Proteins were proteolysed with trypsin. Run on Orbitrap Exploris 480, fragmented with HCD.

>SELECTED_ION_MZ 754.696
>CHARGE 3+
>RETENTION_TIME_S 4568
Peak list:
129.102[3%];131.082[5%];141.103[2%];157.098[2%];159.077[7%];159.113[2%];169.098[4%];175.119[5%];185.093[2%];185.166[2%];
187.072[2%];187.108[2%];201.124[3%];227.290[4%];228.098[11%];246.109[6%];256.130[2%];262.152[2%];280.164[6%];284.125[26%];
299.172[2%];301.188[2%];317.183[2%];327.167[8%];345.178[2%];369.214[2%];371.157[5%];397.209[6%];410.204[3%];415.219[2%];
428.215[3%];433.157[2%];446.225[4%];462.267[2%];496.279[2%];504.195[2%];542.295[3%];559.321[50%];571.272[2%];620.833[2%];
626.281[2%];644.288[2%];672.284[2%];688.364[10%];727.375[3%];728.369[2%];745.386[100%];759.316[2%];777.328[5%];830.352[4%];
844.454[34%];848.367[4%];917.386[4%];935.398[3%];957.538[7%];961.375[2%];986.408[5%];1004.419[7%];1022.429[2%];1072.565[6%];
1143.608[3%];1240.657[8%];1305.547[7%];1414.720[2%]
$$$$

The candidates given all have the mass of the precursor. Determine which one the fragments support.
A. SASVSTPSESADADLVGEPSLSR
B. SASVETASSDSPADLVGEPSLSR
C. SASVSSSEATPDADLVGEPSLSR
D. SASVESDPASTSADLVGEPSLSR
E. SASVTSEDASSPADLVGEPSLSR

SASVTSEDASSPADLVGEPSLSR, option E. The matched b and y ions number 15 for A, 19 for B, 15 for C, 15 for D and 23 for E.

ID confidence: 99%
Fragment ions: 745.386 -> y7; 559.321 -> y5; 844.454 -> y8; 284.125 -> internal PAD; 228.098 -> b3-H2O; 688.364 -> y6; 327.167 -> b4-H2O; 1240.657 -> y12; 1004.419 -> b11-H2O; 1305.547 -> b14; 159.077 -> b2; 957.538 -> y9; 397.209 -> internal PADL; 1072.565 -> y10; 246.109 -> b3; 280.164 -> y5++; 371.157 -> internal SPAD; 175.119 -> y1; 131.082 -> a2; 777.328 -> b8; 446.225 -> b5; 830.352 -> b9-H2O; 848.367 -> b9; 169.098 -> internal PA; 917.386 -> b10-H2O; 428.215 -> b5-H2O; 542.295 -> y5-NH3; 129.102 -> internal VG-CO; 201.124 -> internal VT; 727.375 -> y7-H2O; 935.398 -> b10; 1143.608 -> y11; 1022.429 -> b11; 462.267 -> y4; 620.833 -> y12++; 159.113 -> internal SV-CO; 759.316 -> b8-H2O; 345.178 -> b4; 317.183 -> a4; 141.103 -> internal PA-CO; 433.157 -> internal TSED; 185.093 -> internal SP; 496.279 -> internal PADLV; 187.072 -> internal DA; 187.108 -> internal SV; 262.152 -> y2; 256.130 -> internal SPA; 1414.720 -> y14; 644.288 -> b7-H2O; 157.098 -> internal VG